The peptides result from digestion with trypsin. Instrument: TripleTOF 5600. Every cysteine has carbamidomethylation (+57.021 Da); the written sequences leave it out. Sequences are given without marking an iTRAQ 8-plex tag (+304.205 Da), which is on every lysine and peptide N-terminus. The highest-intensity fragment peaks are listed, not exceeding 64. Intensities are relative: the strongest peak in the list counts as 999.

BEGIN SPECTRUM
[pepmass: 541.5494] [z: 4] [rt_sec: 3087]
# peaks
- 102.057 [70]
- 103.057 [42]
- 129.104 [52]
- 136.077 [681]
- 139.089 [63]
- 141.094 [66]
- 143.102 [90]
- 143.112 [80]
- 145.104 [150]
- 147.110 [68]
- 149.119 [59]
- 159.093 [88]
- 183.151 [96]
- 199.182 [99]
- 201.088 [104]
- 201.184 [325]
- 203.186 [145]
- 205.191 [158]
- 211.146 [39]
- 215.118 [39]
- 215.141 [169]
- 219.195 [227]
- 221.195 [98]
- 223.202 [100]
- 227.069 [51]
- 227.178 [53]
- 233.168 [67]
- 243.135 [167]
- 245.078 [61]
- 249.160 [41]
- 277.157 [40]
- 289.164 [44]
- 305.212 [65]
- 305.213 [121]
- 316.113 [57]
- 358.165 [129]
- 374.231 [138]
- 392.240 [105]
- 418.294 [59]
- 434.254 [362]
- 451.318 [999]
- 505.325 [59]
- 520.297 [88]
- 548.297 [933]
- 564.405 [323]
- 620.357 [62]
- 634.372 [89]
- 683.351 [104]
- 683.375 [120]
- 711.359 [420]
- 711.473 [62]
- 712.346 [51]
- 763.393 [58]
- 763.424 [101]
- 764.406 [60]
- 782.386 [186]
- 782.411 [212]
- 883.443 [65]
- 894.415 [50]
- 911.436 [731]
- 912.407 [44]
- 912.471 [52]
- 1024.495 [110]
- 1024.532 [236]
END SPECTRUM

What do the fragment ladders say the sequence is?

The precursor at m/z 541.5494, charge 4+, has a neutral mass of 2162.168 Da.

y fragments, read from the C-terminus, starting with one water and one proton (19.018):
y1 451.318: +432.300 = K(+304.21)
y2 564.405: +113.087 = L/I
y3 711.473: +147.068 = F
End of the y ladder to MH+: 1451.70 = a gap, not read here

b ions: N-terminus first, starting mass one proton (1.007):
b1 434.254: +433.247 = E with the terminal +304.21
b2 548.297: +114.043 = N
b3 711.359: +163.062 = Y
b4 782.411: +71.052 = A
b5 911.436: +129.025 = E
b6 1024.532: +113.096 = L/I

b 1024.532 plus y 711.473 differs from the neutral mass plus two protons by 428.18 = a gap, not read here

Result: ENYAEL{428.18}FLK, incomplete where a mass is shown. Mass does not tell L from I, so L stands for either.

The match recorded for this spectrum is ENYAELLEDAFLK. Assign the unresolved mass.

428.18 = LEDA (calculated 428.191)
Whole peptide: calculated 2162.172 Da, measured 2162.168.

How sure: 0.99
Explained peaks: 451.318 -> y1, 564.405 -> y2, 711.473 -> y3, 434.254 -> b1, 548.297 -> b2, 711.359 -> b3, 782.411 -> b4, 911.436 -> b5, 1024.532 -> b6, 894.415 -> b5-NH3, 520.297 -> a2, 683.375 -> a3, 883.443 -> a5, 201.088 -> internal AE, 243.135 -> internal EL, 245.078 -> internal ED, 316.113 -> internal EDA, 136.077 -> imm Y, 305.213 -> tag ion